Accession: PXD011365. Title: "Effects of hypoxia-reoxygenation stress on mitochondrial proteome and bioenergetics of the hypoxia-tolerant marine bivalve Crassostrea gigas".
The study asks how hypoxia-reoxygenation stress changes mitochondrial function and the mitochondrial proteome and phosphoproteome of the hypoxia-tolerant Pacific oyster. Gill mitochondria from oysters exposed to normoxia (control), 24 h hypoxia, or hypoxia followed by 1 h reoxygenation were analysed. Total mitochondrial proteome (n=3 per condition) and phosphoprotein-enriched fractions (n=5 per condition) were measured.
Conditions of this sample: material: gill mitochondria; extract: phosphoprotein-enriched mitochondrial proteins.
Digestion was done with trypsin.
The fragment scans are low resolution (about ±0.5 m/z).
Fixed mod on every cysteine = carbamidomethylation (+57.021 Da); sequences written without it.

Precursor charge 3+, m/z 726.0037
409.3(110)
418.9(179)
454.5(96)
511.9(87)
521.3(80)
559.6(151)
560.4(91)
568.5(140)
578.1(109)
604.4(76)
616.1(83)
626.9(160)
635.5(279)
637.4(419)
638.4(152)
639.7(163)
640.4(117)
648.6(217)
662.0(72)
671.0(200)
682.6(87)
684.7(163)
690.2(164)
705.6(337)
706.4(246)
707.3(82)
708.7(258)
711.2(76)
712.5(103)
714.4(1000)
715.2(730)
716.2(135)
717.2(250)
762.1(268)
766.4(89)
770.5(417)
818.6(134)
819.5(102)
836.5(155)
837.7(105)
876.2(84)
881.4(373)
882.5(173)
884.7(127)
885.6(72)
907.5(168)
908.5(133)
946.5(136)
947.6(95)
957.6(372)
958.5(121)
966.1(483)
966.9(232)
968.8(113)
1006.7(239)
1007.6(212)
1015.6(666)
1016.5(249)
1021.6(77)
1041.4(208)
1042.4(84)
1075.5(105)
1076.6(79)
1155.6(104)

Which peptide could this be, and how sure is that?
QAHLCILANNCDEPMYVK
Confidence: 99%
Runners-up: none

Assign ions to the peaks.
| m/z | ion |
|---|---|
| 409.3 | y3 |
| 418.9 | b7(2+) |
| 454.5 | b8(2+) |
| 568.5 | b10(2+) |
| 635.5 | y10(2+) |
| 637.4 | y5 |
| 638.4 | y5+i |
| 648.6 | b11(2+) |
| 662.0 | y11-H2O(2+) |
| 671.0 | y11(2+) |
| 705.6 | b12(2+) |
| 766.4 | y6 |
| 770.5 | b13(2+) |
| 836.5 | b7 |
| 837.7 | b7+i |
| 881.4 | y7 |
| 882.5 | y7+i |
| 884.7 | b15(2+) |
| 907.5 | b8 |
| 966.1 | b16(2+) |
| 1015.6 | b17(2+) |
| 1021.6 | b9 |
| 1041.4 | y8 |
| 1042.4 | y8+i |
| 1155.6 | y9 |